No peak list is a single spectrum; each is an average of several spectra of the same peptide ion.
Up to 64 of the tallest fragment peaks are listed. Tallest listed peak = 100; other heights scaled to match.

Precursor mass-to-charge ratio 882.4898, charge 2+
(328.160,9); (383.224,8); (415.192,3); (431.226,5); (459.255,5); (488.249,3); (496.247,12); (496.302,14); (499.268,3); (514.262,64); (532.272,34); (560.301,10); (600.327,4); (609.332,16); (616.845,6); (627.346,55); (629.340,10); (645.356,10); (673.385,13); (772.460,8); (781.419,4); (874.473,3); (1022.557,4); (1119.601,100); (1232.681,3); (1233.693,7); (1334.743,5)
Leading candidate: SVIMTIPSYVASNILR
Confidence in the match: strong, 90%
Alternative assignments: none
Modified residues: none
Calculated monoisotopic mass: 1762.9651 Da
Matched intensity: 76%
Order not fixed by the main ion series: S1-M4, S8-Y9, A11-R16
Interpreted peaks:
mz,ion
431.226,b4
459.255,y8-H2O(2+)
514.262,b5-H2O
532.272,b5
560.301,y10(2+)
616.845,y11(2+)
627.346,b6-H2O
645.356,b6
673.385,y6
772.460,y7
1022.557,y9
1119.601,y10
1232.681,y11

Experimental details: Organism: Zea mays. Method used for fragmentation: CID.